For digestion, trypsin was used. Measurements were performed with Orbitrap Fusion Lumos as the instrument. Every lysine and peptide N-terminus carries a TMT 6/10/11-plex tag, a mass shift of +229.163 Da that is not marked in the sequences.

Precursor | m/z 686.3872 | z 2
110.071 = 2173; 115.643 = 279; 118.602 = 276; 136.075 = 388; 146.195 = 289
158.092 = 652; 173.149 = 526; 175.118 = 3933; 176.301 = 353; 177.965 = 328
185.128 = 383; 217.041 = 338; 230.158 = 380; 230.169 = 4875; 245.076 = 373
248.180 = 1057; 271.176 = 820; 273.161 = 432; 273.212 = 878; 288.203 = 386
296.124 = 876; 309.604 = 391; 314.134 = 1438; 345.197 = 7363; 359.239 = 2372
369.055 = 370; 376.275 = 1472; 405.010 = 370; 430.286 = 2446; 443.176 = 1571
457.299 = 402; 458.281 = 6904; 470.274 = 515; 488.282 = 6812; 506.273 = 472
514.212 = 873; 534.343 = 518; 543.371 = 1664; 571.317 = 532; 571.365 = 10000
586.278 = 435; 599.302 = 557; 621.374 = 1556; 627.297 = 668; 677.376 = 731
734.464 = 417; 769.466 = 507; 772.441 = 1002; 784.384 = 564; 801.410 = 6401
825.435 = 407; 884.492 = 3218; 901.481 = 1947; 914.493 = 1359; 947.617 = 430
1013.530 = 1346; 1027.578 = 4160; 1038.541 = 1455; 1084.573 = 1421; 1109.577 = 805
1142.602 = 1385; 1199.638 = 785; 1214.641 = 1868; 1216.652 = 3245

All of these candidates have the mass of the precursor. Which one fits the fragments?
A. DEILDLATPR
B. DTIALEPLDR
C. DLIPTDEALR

Answer: C
Matches (b and y ions) = 3 for A, 3 for B and 14 for C.

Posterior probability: 0.99
Peak labels: 158.09 y1-NH3+ | 175.12 y1+ | 185.13 internal-AL | 230.17 whole tag | 245.08 internal-DE | 271.18 y2-NH3+ | 288.20 y2+ | 296.12 internal-PTD-H2O | 314.13 internal-PTD | 345.20 b1+ | 359.24 y3+ | 430.29 a2+ | 443.18 internal-PTDE | 458.28 b2+ | 470.27 y4-H2O+ | 488.28 y4+ | 514.21 internal-PTDEA | 543.37 a3+ | 571.37 b3+ | 586.28 y5-NH3+ | 627.30 internal-PTDEAL | 677.38 p-H2O++ | 769.47 b5+ | 784.38 y7-NH3+ | 801.41 y7+ | 884.49 b6+ | 914.49 y8+ | 1013.53 b7+ | 1027.58 y9+ | 1084.57 b8+